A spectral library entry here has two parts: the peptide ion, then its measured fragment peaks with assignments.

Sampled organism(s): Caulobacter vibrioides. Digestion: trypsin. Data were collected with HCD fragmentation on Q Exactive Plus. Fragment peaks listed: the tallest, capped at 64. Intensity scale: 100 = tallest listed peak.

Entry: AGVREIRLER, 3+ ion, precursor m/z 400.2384
84.0450 2 imm E-H2O
84.0814 6
86.0970 25 imm L/I
87.0798 1
97.2982 1
101.0713 6 a2
102.0554 2 imm E
112.0873 15 imm R-NH3
115.0873 9
116.0706 2
129.0661 5 b2
129.1023 12 internal-GV-CO
136.0758 12
147.0440 6
157.0975 2 internal-GV
158.0927 2 y1-NH3
175.1187 30 y1
193.0974 10
228.1338 1 b3
258.1535 2
299.6872 6
304.1606 2 y2
329.1933 3
335.2068 4 y5-NH3 2+
343.7186 100 y5 2+
351.8766 1
371.2176 2
380.5544 2
384.2349 10 b4
386.2314 3
388.8907 2
391.7359 5 b7 2+
393.1922 2
394.2335 2 precursor-H2O 3+
394.5634 14 precursor-NH3 3+
408.2398 6 y6 2+
417.2473 9 y3
456.2722 2
477.7770 9 y7-NH3 2+
485.2832 19 a5
498.8000 3
512.7963 3 b9 2+
513.2773 23 b5
521.8020 13
527.3126 12 y8-NH3 2+
534.3185 5
535.3122 2
543.8257 3
547.3111 2
555.8229 56 y9-NH3 2+
557.3061 2
570.3304 2
P(correct): 99%

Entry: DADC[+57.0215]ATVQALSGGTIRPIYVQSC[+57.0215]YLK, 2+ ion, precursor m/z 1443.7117
228.6220 11
260.1969 13 y2
302.0980 13 b3
400.2196 10 internal-ATVQ
423.2612 19 y3
430.1456 12
442.1617 11
462.1302 14 b4
533.1675 17 b5
616.2015 49 b6-H2O
634.2119 19 b6
670.3242 37 y5
715.2696 47 b7-H2O
733.2823 20 b7
798.3804 18 y6
914.3741 12 b9-H2O
932.3755 19 b9
978.0253 15 y17 2+
1078.0548 30
1127.6174 15
1178.1278 31
1270.6505 15 y10
1271.6494 18 y10 iso1
1293.6688 83
1386.6874 43
1387.7158 12
1399.1974 14
1435.2250 37
1435.6996 95
1616.7615 17 b16
1754.9229 14 y15
1755.9120 55
1827.8956 16
1841.9543 31 y16
1842.9542 100
1955.0526 18 y17
1956.0293 49
2010.0720 12
2027.0828 74
2062.0154 16
2090.0132 19
2138.1191 16
2155.1460 67
2218.0942 19
2255.2654 13
2355.2478 16
P(correct): 99%

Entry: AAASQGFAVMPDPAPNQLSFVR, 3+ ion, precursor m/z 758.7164
169.0968 11 internal-PA
175.1190 10 y1
184.1075 2 internal-PN-CO
185.0918 7 internal-PD-CO
212.1028 10 internal-PN
213.0868 29 internal-PD
214.1177 3 b3
228.3470 2
229.1007 2 internal-MP
276.1337 3 internal-GFA
299.0595 2
310.1397 7 internal-PDP
340.1612 11 internal-PNQ
344.1249 8 internal-MPD
353.1839 3
381.1752 11 internal-PDPA
453.2434 3 internal-PNQL
472.2529 8 y8-NH3 2+
480.7672 43 y8 2+
486.2339 2 b6
508.2882 18 y4
562.2695 2
564.8101 22 y10 2+
588.2796 3
615.2927 3 b7-H2O
621.3760 12 y5
633.3002 3 b7
643.3206 2
659.3124 2
670.8502 7 y12 2+
686.3237 4 b8-H2O
704.3358 9 b8
736.3669 6 y13 2+
749.4277 15 y6
786.3894 3 b9-NH3
803.3964 14 b9
818.4628 2
846.4323 2 y7-NH3
863.4766 15 y7
864.4669 3
916.4314 3 b10-H2O
934.4426 6 b10
943.4996 3 y8-NH3
960.5246 100 y8
980.5223 2
1031.5582 8 y9
1128.6157 39 y10
1243.6199 3
1340.7014 11 y12
1341.6814 3
P(correct): 99%

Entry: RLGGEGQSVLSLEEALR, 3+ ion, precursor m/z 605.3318
129.1022 70
136.0758 34
158.8478 17
173.1284 25
175.1189 73 y1
185.1287 21 internal-AL
187.1447 32
219.1504 22
228.1337 63 internal-LGG
242.1493 35
243.1336 34 internal-LE
247.1441 78
260.1616 21
332.1969 68
359.2365 22 y3
384.1918 77 b8-H2O 2+
393.1990 22 b8 2+
488.2835 34 y4
617.3243 86 y5
625.3450 18
654.8511 25 b13-H2O 2+
698.3618 19 b7
719.3679 20 b14-H2O 2+
730.4123 25 y6
767.3766 32 b8-H2O
785.3942 71 b8
800.9049 26
801.4056 38
817.4419 100 y7
818.4583 32
884.4600 64 b9
930.5287 83 y8
P(correct): 99%

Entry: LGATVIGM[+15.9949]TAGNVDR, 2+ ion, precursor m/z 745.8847
171.1119 27 b2
175.1186 65 y1
201.1229 22 internal-TV
212.1036 21
226.1174 18
228.8014 21
242.1502 21 b3
311.1711 20
325.1871 70 b4-H2O
329.1825 22 internal-GATV
396.2565 19
424.2553 71 b5-H2O
442.2642 23 b5
560.2802 21 y5
732.3572 25 y7
754.4239 33
805.9091 22
872.4177 82 y9-CH4SO
892.9695 23
936.4094 100 y9
985.4961 76 y10-CH4SO
1049.4971 73 y10
P(correct): 99%